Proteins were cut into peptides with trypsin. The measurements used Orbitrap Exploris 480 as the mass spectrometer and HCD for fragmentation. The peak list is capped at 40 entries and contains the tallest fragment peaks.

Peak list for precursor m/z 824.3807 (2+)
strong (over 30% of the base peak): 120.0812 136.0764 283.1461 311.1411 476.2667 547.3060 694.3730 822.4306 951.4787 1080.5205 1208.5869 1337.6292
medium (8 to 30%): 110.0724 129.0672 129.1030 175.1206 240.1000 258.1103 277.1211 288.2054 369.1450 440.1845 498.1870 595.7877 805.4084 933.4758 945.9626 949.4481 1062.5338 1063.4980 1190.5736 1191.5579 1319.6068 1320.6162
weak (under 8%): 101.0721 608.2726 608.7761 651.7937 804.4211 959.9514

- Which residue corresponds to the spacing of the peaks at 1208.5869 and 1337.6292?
  Difference 129.0423, in line with glutamate (E) (residue mass 129.0426).

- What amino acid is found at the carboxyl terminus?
  R = arginine.

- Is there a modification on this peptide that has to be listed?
  Negative.

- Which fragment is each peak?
  175.1206 -> y1+ | 288.2054 -> y2+ | 476.2667 -> y4+ | 547.3060 -> y5+ | 694.3730 -> y6+ | 822.4306 -> y7+ | 951.4787 -> y8+ | 1080.5205 -> y9+ | 1208.5869 -> y10+ | 1337.6292 -> y11+ | 311.1411 -> b2+ | 440.1845 -> b3+ | 805.4084 -> y7-NH3+ | 933.4758 -> y8-H2O+ | 1063.4980 -> y9-NH3+ | 1190.5736 -> y10-H2O+ | 1191.5579 -> y10-NH3+ | 595.7877 -> y10-H2O++ | 1319.6068 -> y11-H2O+ | 283.1461 -> a2+ | 129.0672 -> internal AG | 240.1000 -> internal EQ-H2O | 258.1103 -> internal EQ | 277.1211 -> internal FE | 101.0721 -> Q immonium | 120.0812 -> F immonium | 136.0764 -> Y immonium | 1320.6162 -> y11-H2O+ 13C

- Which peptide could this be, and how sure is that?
  YFEQEEQFAGMLR - firm, 99%

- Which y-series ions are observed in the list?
  y1, y2, y4, y5, y6, y7, y8, y9, y10 and y11.

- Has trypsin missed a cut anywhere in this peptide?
  Zero missed sites.